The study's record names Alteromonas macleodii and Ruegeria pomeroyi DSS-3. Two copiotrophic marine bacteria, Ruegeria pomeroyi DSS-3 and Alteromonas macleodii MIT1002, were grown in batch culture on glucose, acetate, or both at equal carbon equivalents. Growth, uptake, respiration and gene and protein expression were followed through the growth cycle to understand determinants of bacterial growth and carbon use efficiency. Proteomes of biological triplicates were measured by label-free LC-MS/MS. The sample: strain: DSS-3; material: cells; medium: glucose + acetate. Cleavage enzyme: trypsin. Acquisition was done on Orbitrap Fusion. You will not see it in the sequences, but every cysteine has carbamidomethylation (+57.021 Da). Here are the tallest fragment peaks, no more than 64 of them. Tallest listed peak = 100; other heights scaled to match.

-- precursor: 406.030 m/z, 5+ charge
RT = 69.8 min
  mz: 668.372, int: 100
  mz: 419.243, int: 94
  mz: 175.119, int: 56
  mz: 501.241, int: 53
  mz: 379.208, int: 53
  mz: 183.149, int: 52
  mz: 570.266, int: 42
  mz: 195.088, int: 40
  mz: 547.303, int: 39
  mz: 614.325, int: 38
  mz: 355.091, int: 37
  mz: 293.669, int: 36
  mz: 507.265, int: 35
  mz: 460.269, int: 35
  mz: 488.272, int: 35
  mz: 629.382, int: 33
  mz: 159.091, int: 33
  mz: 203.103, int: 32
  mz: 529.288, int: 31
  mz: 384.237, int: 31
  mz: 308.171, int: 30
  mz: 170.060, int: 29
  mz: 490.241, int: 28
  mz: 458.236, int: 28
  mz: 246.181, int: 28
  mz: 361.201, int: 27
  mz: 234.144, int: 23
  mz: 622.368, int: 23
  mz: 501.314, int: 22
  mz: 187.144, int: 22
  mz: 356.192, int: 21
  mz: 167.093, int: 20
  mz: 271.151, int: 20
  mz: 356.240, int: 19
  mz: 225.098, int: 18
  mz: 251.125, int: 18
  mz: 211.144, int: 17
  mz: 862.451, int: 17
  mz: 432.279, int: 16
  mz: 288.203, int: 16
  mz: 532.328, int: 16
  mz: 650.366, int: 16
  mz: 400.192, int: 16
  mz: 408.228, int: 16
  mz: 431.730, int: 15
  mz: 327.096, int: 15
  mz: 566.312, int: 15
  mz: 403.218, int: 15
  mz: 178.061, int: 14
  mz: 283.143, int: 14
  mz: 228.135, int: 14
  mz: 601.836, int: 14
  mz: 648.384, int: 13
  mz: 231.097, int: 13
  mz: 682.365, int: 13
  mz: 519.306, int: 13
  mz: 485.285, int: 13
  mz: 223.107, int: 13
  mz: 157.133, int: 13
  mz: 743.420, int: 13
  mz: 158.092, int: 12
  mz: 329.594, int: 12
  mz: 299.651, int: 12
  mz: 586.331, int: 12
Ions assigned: 668.372 y6, 501.241 b4, 614.325 b5, 488.272 y9 2+, 203.103 a2, 529.288 y10-NH3 2+, 384.237 int. NRI, 308.171 int. IGH, 458.236 y4, 234.144 y2, 356.192 b6 2+, 251.125 b4 2+, 862.451 y8, 650.366 y6-H2O, 400.192 int. ENR, 431.730 y8 2+, 566.312 y11 2+, 403.218 y7 2+, 228.135 int. AGV, 601.836 y12 2+, 231.097 b2, 586.331 a5
Interpretation: TENRIPLAGVIGHPISHSK [very high]
Mods: none
Theoretical neutral mass: 2025.1120 Da
Intensity explained: 35%
Bond coverage: 12 of 18
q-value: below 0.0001
Measured neutral mass: 2025.114 Da